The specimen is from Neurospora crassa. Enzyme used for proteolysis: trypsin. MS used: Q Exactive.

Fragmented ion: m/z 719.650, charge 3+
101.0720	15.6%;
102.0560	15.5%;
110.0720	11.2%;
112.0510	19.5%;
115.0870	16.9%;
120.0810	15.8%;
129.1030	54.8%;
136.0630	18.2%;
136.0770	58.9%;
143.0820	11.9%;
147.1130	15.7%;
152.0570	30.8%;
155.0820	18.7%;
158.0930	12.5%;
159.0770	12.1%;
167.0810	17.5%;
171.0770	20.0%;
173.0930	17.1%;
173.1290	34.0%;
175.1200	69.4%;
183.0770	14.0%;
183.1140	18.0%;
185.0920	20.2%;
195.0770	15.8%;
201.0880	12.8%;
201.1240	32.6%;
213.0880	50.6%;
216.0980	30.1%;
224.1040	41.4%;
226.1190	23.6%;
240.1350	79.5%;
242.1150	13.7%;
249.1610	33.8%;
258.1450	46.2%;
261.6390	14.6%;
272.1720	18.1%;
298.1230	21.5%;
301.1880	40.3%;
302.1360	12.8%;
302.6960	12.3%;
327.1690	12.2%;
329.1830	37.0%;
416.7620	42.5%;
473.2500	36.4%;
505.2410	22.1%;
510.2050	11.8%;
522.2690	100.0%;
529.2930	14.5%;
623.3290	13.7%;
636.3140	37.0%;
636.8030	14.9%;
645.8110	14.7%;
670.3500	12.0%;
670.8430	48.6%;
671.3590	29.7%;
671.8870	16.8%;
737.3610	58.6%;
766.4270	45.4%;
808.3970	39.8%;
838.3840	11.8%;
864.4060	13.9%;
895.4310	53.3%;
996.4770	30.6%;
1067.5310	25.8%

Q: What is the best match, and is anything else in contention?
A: LSGAPDPMS[Phospho]PGATSATNPSYR
Chance of being right: 99%
Other contenders: -

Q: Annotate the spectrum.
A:
136.0770 → imm(Y)
155.0820 → internal PG
158.0930 → y1-NH3
159.0770 → internal SA
167.0810 → internal PS-H2O
173.0930 → internal AT
173.1290 → a2
175.1200 → y1
183.1140 → b2-H2O
185.0920 → internal PS
201.1240 → b2
213.0880 → internal PD
216.0980 → internal TN
226.1190 → internal GAP
240.1350 → b3-H2O
258.1450 → b3
261.6390 → y4^2+
301.1880 → a4
327.1690 → internal PGAT
329.1830 → b4
505.2410 → y4-NH3
522.2690 → y4
636.3140 → y5
645.8110 → y13-H3PO4^2+
737.3610 → y6
808.3970 → y7
838.3840 → b9-H3PO4
895.4310 → y8
996.4770 → y9